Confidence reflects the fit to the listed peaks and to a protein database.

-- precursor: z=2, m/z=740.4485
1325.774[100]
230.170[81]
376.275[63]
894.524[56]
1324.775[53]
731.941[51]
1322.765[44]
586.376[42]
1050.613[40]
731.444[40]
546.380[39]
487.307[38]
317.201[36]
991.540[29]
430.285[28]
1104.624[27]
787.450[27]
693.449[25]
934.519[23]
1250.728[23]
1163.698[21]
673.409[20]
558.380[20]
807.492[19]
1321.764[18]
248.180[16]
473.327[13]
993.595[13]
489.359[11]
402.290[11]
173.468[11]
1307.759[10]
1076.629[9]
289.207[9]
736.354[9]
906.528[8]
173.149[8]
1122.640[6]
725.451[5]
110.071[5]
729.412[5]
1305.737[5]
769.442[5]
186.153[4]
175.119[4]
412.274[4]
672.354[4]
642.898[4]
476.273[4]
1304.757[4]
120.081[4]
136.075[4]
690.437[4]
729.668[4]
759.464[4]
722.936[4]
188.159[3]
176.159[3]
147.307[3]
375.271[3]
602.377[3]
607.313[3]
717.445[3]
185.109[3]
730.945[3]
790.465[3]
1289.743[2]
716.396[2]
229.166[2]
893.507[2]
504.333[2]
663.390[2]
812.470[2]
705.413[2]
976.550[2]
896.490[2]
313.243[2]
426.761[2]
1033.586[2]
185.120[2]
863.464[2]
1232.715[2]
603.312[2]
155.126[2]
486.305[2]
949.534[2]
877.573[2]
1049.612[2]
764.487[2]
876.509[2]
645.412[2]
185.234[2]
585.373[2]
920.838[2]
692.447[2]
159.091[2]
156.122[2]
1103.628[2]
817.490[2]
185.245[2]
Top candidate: [+229.1629]-SLGVSNFGIK[+229.1629] [0.99]
Molecular formula: C62[13C]8H116N14[15N]2O18 | Theoretical neutral mass: 1478.8863 Da | Explained intensity: 64% | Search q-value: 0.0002 | From protein: Reductase-like protein (CTHT_0035900, G0S725) | Position in protein: 148-157 | Protein's organism: Chaetomium thermophilum | Observed mass: 1478.882 Da | Stretches of unproven order: none
Identified fragments: imm. F (120.081), cleaved tag (230.170), a1 (289.207), b1 (317.201), y1 (376.275), a2 (402.290), b2-H2O (412.274), b2 (430.285), b3 (487.307), y2 (489.359), y3 (546.380), a4 (558.380), b4 (586.376), a5 (645.412), b5 (673.409), y4 (693.449), parent-H2O²⁺ (731.444), parent-NH3²⁺ (731.941), b6-H2O (769.442), b6 (787.450), y5-NH3 (790.465), y5 (807.492), y6-H2O (876.509), y6 (894.524), a7 (906.528), b7 (934.519), b8 (991.540), y7 (993.595), y8-NH3 (1033.586), y8 (1050.613), a9 (1076.629), b9 (1104.624), y9 (1163.698)
Probably co-isolated: [+229.1629]-C[+57.0215]NVLFIQK[+229.1629] (2+), giving y2 (504.333), b3 (603.312), b4 (716.396), y4 (764.487), b5 (863.464), y5 (877.573), b6 (976.550)

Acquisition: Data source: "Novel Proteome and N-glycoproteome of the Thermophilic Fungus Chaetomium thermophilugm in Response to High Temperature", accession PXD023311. The sample is from Thermochaetoides thermophila. The sample: strain: CGMCC 3.17990; material: mycelium; medium: CCM medium; time: 3 days growth; temperature: 30, 50 and 55 °C mixed in one TMT set; fraction: 9. For digestion, trypsin was used. Measured on Q Exactive Plus (HCD).